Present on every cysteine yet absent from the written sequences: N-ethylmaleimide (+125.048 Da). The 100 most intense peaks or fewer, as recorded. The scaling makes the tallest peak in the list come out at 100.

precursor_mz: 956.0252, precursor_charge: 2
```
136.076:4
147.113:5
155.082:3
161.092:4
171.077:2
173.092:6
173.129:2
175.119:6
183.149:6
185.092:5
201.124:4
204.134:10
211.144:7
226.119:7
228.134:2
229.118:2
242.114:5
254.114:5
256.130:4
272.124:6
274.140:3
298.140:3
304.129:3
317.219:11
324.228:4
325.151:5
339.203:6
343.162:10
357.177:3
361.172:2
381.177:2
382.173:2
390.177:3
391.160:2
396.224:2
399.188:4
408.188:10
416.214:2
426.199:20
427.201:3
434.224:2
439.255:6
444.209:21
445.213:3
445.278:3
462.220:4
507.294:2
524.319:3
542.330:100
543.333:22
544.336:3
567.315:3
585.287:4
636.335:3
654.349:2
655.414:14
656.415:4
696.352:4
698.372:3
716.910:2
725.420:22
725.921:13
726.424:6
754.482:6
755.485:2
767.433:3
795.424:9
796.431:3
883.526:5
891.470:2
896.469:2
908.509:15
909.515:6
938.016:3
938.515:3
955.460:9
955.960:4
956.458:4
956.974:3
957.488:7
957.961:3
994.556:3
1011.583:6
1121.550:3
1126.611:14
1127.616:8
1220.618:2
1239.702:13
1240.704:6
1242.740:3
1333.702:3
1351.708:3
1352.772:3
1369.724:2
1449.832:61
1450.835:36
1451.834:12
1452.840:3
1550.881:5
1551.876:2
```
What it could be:
* ATSTTPILDQEVIPQLGK	99%
Mods: none | Precursor error: -0.1 ppm | Explained intensity: 72% | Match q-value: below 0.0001 | Protein: Serine/threonine-protein kinase N (Pkn, A1Z7T0) | Residues: 719-736 | Species: Drosophila melanogaster | Observed mass: 1910.036 Da | Order not shown by the fragments: A1-T2, S3-T4
Assigned peaks: y1 147.113, b2-H2O 155.082, b2 173.092, int(PI-CO) 183.149, int(LD-CO) 201.124, y2 204.134, int(PI) 211.144, int(PQ) 226.119, int(LD) 229.118, b3-H2O 242.114, y3 317.219, int(PIL) 324.228, int(IPQ) 339.203, b4-H2O 343.162, int(LDQ) 357.177, b4 361.172, int(PQLG) 396.224, a5 434.224, int(PILD) 439.255, b5-H2O 444.209, b5-H2O isotope 445.213, y4 445.278, b5 462.220, y5 542.330, y5 isotope 543.333, y5 2nd isotope 544.336, int(PILDQ) 567.315, b7-H2O 654.349, y6 655.414, y6 isotope 656.415, y13-NH3^2+ 716.910, y13^2+ 725.420, y13^2+ isotope 725.921, y13^2+ 2nd isotope 726.424, y7 754.482, y7 isotope 755.485, b8-H2O 767.433, y8 883.526, y9-NH3 994.556, y9 1011.583, y10 1126.611, y10 isotope 1127.616, y11 1239.702, y11 isotope 1240.704, b13-H2O 1351.708, y12 1352.772, b13 1369.724, y13 1449.832, y13 isotope 1450.835, y13 2nd isotope 1451.834, y13 3rd isotope 1452.840, y14 1550.881, y14 isotope 1551.876

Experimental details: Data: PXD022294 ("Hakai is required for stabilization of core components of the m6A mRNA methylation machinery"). The sample was prepared from Drosophila melanogaster. Digestion was done with trypsin. Fragment spectra were generated by HCD and measured on Q Exactive Plus.